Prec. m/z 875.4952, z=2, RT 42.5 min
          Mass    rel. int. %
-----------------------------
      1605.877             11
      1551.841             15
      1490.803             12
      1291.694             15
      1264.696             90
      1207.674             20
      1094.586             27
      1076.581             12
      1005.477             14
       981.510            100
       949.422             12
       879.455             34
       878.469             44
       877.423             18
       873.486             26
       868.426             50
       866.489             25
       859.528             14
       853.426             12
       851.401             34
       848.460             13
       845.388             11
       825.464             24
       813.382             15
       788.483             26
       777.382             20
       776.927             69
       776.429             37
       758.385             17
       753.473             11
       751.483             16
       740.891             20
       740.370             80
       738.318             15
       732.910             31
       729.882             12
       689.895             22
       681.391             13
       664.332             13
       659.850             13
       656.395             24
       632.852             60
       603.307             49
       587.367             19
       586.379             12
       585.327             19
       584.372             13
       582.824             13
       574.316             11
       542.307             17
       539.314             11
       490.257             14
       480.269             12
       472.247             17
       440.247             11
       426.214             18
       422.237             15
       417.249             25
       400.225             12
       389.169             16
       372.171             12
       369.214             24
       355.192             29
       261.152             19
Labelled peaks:
  261.15 y2
  417.25 y4
  603.31 y6
  740.37 y7
  868.43 y8
  981.51 y9
  1094.59 y10
  1207.67 y11
  1264.70 y12
  632.85 y12^2+
  732.91 y14^2+
  1551.84 y15
  776.43 y15^2+
  656.40 b7
  851.40 y8-NH3
  1076.58 y10-H2O
  355.19 b4-H2O
  866.49 precursor-H2O^2+
Candidate: VVSSLGLILQHGEGVNK
Match confidence: 99%
PTMs: none
Molecular formula: C77H132N22O24
Calculated monoisotopic mass: 1748.9785 Da
Bonds covered: 11 of 16
Observed mass: 1748.976 Da

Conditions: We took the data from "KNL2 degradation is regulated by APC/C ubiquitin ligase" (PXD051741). The sample analysed here came from Arabidopsis thaliana. Sample conditions: extract: IgG bead affinity purification, in-gel tryptic digest. The protease here was trypsin. The peptides were measured on maXis.